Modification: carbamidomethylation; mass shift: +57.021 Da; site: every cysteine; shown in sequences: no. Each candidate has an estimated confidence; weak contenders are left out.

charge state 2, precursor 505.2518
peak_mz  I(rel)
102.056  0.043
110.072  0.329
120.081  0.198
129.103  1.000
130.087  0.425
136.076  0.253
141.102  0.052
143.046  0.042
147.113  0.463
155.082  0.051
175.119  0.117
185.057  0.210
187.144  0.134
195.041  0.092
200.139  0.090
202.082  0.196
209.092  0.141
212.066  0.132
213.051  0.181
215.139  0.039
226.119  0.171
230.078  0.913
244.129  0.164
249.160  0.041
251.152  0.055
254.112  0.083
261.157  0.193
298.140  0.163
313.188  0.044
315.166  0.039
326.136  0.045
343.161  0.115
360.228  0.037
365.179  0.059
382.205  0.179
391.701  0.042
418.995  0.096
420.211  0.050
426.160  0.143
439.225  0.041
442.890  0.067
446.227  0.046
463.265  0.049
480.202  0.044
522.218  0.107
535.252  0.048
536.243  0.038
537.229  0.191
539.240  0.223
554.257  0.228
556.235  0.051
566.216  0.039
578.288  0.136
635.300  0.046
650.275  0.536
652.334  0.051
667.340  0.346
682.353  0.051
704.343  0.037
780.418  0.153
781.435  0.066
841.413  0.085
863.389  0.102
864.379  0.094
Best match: DNLLGDVNK with a sodium ion in place of a proton (+21.982 Da); the site is not settled
Confidence in the match: 0.90
Alternatives: none
Source protein: Cyclohex-1-ene-1-carbonyl-CoA dehydrogenase (bcd, A0A0B7GY05) | Measured neutral mass: 1008.489 Da
Fragment assignments: {"y1-H2O": 129.10, "y1-NH3": 130.09, "y1": 147.11, "a2": 202.08, "b2-H2O": 212.07, "b2-NH3": 213.05, "b2": 230.08, "y2-NH3": 244.13, "y2": 261.16, "a3": 315.17, "b3-NH3": 326.14, "b3": 343.16, "y3": 360.23, "y7-NH3²⁺": 382.21, "b4-NH3": 439.23, "y4-NH3": 480.20, "y5-H2O": 536.24, "y5-NH3": 537.23, "y5": 554.26, "b6": 650.28, "y6": 667.34, "y7": 780.42, "b8": 863.39}

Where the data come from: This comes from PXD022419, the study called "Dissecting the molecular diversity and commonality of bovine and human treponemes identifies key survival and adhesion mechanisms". Sample conditions: material: cell pellet. The digestion used trypsin. The instrument in this experiment was Q Exactive.